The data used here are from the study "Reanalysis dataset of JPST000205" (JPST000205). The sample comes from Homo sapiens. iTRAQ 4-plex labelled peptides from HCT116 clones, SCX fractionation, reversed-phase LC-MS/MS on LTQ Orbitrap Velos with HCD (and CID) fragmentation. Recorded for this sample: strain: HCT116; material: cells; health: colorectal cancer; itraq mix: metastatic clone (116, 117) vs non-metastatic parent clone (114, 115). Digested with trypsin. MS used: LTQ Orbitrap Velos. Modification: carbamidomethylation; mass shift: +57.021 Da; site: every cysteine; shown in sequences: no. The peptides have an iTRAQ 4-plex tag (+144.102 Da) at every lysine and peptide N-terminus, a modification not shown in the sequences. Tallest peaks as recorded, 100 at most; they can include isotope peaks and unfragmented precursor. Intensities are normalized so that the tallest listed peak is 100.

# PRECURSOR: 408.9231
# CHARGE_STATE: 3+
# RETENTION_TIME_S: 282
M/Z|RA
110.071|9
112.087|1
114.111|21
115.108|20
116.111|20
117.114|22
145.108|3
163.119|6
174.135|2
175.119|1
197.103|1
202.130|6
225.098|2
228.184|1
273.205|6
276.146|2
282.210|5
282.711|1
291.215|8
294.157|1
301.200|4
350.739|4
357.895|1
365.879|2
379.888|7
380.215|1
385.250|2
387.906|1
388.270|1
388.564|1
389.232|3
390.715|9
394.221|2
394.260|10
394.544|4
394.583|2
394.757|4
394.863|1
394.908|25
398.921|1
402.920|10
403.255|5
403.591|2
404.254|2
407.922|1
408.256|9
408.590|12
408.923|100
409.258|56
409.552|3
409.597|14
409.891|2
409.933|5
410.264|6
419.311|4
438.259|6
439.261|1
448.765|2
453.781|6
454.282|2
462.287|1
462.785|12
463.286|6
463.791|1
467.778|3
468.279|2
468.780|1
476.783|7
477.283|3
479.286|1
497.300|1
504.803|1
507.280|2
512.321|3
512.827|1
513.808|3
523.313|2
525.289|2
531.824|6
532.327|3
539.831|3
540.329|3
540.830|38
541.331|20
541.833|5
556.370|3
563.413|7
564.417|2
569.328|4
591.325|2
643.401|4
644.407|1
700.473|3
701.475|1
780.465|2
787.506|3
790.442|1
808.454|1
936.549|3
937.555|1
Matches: {"GVHSHKK": "99%"}
Mass error: +0.9 ppm | Matched intensity: 63% | Protein: Large ribosomal subunit protein uL23 (RPL23A, P62750) | Position in protein: 31-37 | Species: Homo sapiens | Order not shown by the fragments: none
Fragment annotation: H immonium = 110.071, reporter ion = 114.111, reporter ion = 115.108, reporter ion = 116.111, reporter ion = 117.114, whole tag = 145.108, a1 = 174.135, b1 = 202.130, a2 = 273.205, y2(2+) = 282.210, y2(2+) M+1 = 282.711, y1 = 291.215, b2 = 301.200, y3(2+) = 350.739, y4-18(2+) = 385.250, y4(2+) = 394.260, y4(2+) M+1 = 394.757, p-18(3+) = 402.920, p-18(3+) M+1 = 403.255, p-18(3+) M+2 = 403.591, p(3+) = 408.923, p(3+) M+1 = 409.258, p(3+) M+2 = 409.597, p(3+) M+3 = 409.933, b3 = 438.259, b3 M+1 = 439.261, y5-18(2+) = 453.781, y5-18(2+) M+1 = 454.282, y5(2+) = 462.785, y5(2+) M+1 = 463.286, y5(2+) M+2 = 463.791, b6(2+) = 467.778, b6(2+) M+1 = 468.279, b6(2+) M+2 = 468.780, a4 = 497.300, b4-18 = 507.280, y6(2+) = 512.321, y6(2+) M+1 = 512.827, b4 = 525.289, y2 = 563.413, y2 M+1 = 564.417, y3 = 700.473, y3 M+1 = 701.475, y4 = 787.506